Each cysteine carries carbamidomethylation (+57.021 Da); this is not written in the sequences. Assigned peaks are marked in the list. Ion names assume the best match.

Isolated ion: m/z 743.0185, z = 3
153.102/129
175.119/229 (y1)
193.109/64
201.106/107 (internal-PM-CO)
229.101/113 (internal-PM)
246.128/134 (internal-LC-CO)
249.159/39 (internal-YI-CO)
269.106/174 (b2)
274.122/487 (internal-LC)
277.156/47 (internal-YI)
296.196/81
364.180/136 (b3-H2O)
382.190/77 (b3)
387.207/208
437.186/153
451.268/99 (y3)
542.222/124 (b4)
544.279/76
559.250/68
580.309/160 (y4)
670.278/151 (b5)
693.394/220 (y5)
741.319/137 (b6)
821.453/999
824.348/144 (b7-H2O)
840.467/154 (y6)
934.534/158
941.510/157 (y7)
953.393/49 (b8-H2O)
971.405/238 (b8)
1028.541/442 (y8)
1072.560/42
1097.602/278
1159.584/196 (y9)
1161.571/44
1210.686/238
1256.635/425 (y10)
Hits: {"HMLCQATEPMSTFLEYIR": 0.99}
Chemical formula: C97H151N25O29S3
Calculated monoisotopic mass: 2226.0272 Da
Error: +2.9 ppm
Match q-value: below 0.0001

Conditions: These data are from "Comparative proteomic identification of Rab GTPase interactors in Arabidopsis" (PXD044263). The origin of the sample is Arabidopsis thaliana. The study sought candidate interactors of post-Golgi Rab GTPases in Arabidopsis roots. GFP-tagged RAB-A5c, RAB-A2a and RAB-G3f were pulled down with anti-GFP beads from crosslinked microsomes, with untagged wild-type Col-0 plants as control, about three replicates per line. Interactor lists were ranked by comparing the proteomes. Sample details: strain: Col-0; material: roots; treatment: naphthyl acetic acid; dose: 5 µM; time: 3 days after treatment (17 days growth); medium: 0.3x Murashige and Skoog, 1% sucrose, liquid; extract: anti-GFP co-immunoprecipitation of crosslinked microsomes. Digestion protease: trypsin. Data were collected on Q Exactive.